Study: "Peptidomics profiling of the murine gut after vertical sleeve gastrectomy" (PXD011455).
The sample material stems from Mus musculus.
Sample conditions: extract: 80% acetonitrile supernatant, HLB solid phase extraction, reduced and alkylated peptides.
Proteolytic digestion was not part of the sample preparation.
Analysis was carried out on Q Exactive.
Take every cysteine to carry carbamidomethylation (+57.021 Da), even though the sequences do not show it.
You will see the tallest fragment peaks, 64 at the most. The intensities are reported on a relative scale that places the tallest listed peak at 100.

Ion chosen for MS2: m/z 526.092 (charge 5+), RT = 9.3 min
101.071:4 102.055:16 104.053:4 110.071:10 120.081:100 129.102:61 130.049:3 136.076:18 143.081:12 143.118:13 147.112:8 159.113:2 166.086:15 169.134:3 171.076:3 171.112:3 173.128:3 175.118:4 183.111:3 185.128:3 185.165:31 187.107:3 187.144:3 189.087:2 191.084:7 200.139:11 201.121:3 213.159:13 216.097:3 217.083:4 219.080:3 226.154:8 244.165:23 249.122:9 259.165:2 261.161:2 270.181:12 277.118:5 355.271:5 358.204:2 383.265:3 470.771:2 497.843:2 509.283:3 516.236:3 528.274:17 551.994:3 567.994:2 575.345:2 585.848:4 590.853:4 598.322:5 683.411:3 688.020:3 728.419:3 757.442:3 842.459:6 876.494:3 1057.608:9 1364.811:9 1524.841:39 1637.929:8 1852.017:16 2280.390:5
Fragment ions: 120.081 imm. F | 129.102 y1-18 | 1524.841 y13 | 185.165 a2 | 244.165 y2 | 102.055 imm. E | 213.159 b2 | 143.118 int GL-28 | 270.181 b3 | 200.139 int AK | 110.071 imm. H | 1364.811 y12 | 249.122 int FE-28 | 147.112 y1 | 226.154 y2-18 | 1637.929 y14 | 355.271 a4 | 277.118 int FE | 217.083 int DT | 104.053 imm. M | 590.853 y10(2+) | 876.494 y15(2+) | 185.128 int AI | 183.111 int VT-18 | 383.265 b4 | 216.097 int TN | 201.121 int VT | 173.128 int VT-28 | 171.112 int GL | 189.087 int DT-28 | 261.161 int LF
Interpretation: LVGLFEDTNLCAIHAKRVTIMPK
Estimated confidence: 0.90
Monoisotopic mass: 2625.4135 Da; Intensity explained: 71%; Cleavages seen: 10 of 22; Neutral mass: 2625.424 Da